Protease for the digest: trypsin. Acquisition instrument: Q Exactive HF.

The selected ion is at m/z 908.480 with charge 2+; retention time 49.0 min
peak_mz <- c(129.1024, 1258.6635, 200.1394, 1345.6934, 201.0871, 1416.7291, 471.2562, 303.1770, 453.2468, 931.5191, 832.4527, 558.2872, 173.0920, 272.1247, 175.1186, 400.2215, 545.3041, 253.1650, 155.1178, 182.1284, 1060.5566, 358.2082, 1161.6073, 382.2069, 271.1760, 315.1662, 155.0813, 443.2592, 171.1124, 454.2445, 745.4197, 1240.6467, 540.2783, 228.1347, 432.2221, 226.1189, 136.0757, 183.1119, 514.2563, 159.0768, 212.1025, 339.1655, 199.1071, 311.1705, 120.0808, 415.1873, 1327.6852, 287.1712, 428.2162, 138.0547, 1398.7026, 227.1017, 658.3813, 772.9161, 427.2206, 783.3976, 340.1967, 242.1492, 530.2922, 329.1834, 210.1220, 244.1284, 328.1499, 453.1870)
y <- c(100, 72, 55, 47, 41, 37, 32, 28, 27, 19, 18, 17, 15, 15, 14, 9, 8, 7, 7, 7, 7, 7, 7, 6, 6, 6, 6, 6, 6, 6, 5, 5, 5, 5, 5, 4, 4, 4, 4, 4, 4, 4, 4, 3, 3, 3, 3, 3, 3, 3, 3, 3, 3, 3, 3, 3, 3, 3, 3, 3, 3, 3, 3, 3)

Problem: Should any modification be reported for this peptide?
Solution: Nope.

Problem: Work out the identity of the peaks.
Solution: 175.1186 y1 +R, 303.1770 y2 +Q, 432.2221 y3 +E, 545.3041 y4 +L, 658.3813 y5 +I, 745.4197 y6 +S, 832.4527 y7 +S, 931.5191 y8 +V, 1060.5566 y9 +E, 1161.6073 y10 +T, 1258.6635 y11 +P, 1345.6934 y12 +S, 1416.7291 y13 +A, 772.9161 y14++ +K, 201.0871 b2 +AE, 272.1247 b3 +A, 400.2215 b4 +K, 471.2562 b5 +A, 558.2872 b6 +S, 1240.6467 y11-H2O, 1327.6852 y12-H2O, 382.2069 b4-H2O, 453.2468 b5-H2O, 540.2783 b6-H2O, 173.0920 a2, 244.1284 a3, 443.2592 a5, 530.2922 a6, 159.0768 internal AS, 171.1124 internal PT-CO, 199.1071 internal PT, 200.1394 internal AK, 271.1760 internal AKA, 287.1712 internal KAS, 311.1705 internal EAK-H2O, 328.1499 internal PTE, 329.1834 internal EAK, 358.2082 internal AKAS, 427.2206 internal PTEV

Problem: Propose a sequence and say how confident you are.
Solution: AEAKASPTEVSSILEQR
Assignment confidence: 0.99
Next best: none in contention

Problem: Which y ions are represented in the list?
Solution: y1, y2, y3, y4, y5, y6, y7, y8, y9, y10, y11, y12, y13 and y14.